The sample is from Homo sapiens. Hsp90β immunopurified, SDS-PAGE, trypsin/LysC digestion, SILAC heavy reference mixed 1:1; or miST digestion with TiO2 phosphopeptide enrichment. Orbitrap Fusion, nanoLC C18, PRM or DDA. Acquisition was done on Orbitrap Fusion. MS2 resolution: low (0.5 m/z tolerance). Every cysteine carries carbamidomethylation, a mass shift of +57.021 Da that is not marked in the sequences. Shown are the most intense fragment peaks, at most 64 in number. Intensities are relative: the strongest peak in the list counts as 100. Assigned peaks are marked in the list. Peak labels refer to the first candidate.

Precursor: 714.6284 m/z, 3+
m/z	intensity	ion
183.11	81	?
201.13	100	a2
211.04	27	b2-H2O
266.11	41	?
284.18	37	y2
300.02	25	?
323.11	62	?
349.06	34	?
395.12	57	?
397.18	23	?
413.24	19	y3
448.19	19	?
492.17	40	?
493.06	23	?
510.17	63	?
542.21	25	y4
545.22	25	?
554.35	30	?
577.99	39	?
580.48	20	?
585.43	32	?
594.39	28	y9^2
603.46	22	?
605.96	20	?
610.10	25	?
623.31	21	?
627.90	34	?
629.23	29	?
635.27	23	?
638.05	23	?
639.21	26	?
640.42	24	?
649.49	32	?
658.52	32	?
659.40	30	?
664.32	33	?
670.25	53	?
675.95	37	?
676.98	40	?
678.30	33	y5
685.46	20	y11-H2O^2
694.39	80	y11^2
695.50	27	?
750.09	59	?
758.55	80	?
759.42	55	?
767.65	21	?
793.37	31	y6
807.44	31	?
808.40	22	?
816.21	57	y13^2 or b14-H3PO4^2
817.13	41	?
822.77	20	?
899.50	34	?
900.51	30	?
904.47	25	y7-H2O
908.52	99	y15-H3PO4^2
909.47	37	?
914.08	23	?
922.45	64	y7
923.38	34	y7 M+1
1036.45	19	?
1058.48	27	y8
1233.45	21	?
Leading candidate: EVS[+79.9663]DDEAEEK[+8.0142]EDK[+8.0142]EEEK[+8.0142] (prob. 99%)
Precursor mass error: -0.1 ppm
Cleavages seen: 9 of 16
Source protein: Heat shock protein HSP 90-alpha (HSP90AA1, P07900)
Protein positions: 229-245
Observed mass: 2140.863 Da